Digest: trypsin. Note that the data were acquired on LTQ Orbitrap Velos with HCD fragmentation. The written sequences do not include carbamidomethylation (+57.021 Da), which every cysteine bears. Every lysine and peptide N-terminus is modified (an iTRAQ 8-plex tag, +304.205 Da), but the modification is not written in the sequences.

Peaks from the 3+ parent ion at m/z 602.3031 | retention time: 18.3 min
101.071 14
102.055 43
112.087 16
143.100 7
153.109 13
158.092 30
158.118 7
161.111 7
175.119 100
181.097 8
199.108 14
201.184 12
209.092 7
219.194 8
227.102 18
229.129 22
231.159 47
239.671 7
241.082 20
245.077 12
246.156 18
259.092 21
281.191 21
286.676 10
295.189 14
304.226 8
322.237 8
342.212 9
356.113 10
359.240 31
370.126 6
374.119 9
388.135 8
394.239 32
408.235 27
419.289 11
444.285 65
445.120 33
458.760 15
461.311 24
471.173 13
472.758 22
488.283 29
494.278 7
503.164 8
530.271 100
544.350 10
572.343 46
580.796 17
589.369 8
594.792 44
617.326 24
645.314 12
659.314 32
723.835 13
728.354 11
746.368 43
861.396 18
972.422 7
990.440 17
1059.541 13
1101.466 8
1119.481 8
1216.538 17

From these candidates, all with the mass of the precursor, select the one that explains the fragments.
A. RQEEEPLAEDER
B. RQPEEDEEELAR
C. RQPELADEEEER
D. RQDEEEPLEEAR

Candidate B: RQPEEDEEELAR.

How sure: 0.99
Peaks accounted for: 101.071 [immonium Q], 102.055 [immonium E], 112.087 [immonium R-NH3], 158.092 [y1-NH3+], 175.119 [y1+], 199.108 [int PE-CO], 209.092 [int PE-H2O], 227.102 [int PE], 229.129 [y2-NH3+], 231.159 [b1++], 241.082 [int EE-H2O], 245.077 [int ED], 246.156 [y2+], 259.092 [int EE], 286.676 [b2-NH3++], 295.189 [b2++], 342.212 [y3-NH3+], 356.113 [int EED-H2O], 359.240 [y3+], 370.126 [int EEE-H2O], 374.119 [int EED], 388.135 [int EEE], 408.235 [b4++], 461.311 [b1+], 471.173 [int PEED], 472.758 [b5++], 488.283 [y4+], 503.164 [int EEDE], 530.271 [b6++], 572.343 [b2-NH3+], 589.369 [b2+], 594.792 [b7++], 617.326 [y5+], 659.314 [b8++], 723.835 [b9++], 728.354 [y6-H2O+], 746.368 [y6+], 861.396 [y7+], 972.422 [y8-H2O+], 990.440 [y8+], 1059.541 [b6+], 1101.466 [y9-H2O+], 1119.481 [y9+], 1216.538 [y10+]